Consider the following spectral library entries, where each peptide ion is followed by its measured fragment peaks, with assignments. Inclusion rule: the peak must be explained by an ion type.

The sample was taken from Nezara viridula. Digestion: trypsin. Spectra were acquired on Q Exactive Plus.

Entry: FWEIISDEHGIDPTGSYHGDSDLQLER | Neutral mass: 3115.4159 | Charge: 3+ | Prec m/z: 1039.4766
	306.159: 358 a2
	316.129: 90 int WE
	334.155: 611 b2
	417.245: 62 y3
	423.198: 70 int HGID
	429.212: 57 int WEI
	463.197: 818 b3
	548.286: 94 a4
	576.282: 388 b4
	585.280: 247 y10++
	658.386: 270 y5
	661.371: 31 a5
	666.812: 71 y11++
	689.361: 72 b5
	738.840: 88 y13++
	828.886: 114 y15-H2O++
	837.887: 1000 y15++
	860.442: 244 y7
	885.416: 126 y24+++
	895.400: 130 y16++
	928.435: 141 y25+++
	975.470: 71 y8
	980.458: 316 y18++
	990.457: 58 y26+++
	990.784: 143 y26+++ isotope
	1020.463: 56 b8
	1032.493: 499 y9
	1033.803: 174 parent-NH3+++
	1042.972: 31 b18++
	1048.982: 247 y19++
	1104.497: 88 y20-H2O++
	1113.510: 151 y20++
	1157.525: 101 b9
	1169.552: 225 y10
	1171.016: 130 y21++
	1171.526: 233 y21++ isotope
	1214.540: 605 b10
	1262.079: 32 y23-H2O++
	1271.089: 423 y23++
	1327.626: 238 b11
	1332.625: 61 y11
	1383.137: 79 y25-H2O++
	1392.145: 287 y25++
	1442.658: 490 b12
	1674.770: 489 y15
	1789.803: 74 y16
	1947.858: 60 b17
	1959.901: 48 y18
Est. probability: 0.99

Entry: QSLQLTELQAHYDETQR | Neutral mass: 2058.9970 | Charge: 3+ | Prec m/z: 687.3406
	175.119: 146 y1
	197.128: 88 int LT-H2O
	198.087: 124 b2-H2O
	201.123: 136 int SL
	215.140: 72 int LT
	216.097: 151 b2
	242.149: 228 int LQ
	311.171: 75 b3-H2O
	313.187: 124 int LQA
	329.181: 203 b3
	404.226: 48 y3
	440.213: 160 b4-NH3
	474.713: 141 y7++
	516.244: 1000 y4-NH3
	533.266: 123 y4
	565.749: 84 y9-NH3++
	574.262: 82 y9++
	630.802: 238 y10++
	648.292: 173 y5
	681.335: 623 parent-H2O+++
	695.319: 199 y11++
	745.844: 604 y12++
	782.405: 90 b7-H2O
	793.381: 77 y13-H2O++
	802.385: 411 y13++
	811.360: 304 y6
	857.911: 273 y14-NH3++
	866.420: 120 y14++
	922.962: 128 y15++
	948.417: 320 y7
	1019.454: 224 y8
	1147.524: 92 y9
Est. probability: 0.99